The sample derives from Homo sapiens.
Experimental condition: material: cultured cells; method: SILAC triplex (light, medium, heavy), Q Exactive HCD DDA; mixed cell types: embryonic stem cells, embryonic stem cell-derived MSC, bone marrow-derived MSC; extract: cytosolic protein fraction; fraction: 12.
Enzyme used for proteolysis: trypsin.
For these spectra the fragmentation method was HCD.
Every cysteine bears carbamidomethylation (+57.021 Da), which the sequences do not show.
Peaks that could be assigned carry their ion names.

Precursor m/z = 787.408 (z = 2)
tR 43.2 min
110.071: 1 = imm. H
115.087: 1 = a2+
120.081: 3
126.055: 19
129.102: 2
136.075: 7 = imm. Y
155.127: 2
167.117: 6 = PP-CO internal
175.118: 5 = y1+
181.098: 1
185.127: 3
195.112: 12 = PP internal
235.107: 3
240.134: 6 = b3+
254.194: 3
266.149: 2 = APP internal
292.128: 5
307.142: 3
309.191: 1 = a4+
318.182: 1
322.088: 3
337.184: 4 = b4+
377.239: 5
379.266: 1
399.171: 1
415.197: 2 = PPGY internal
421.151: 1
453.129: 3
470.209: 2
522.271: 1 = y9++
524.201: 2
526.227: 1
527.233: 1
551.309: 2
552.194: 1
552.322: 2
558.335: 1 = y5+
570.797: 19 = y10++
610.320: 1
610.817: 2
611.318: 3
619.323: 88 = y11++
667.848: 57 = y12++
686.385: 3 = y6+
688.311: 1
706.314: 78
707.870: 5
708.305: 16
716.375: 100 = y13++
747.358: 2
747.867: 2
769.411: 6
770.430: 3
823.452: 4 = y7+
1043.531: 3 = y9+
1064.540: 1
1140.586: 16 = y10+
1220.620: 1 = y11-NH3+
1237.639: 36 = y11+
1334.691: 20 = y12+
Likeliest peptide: AAPPPPGYHQNGVIR (confidence 90%)
Calculated monoisotopic mass: 1572.8161 Da; Intensity explained: 68%; Bond coverage: 9 of 14; Protein: Unconventional myosin-Ie (MYO1E, Q12965); Residues: 954-968; Taxon: Homo sapiens; Measured neutral mass: 1572.801 Da; Order not fixed by the main ion series: G7-Y8, N11-I14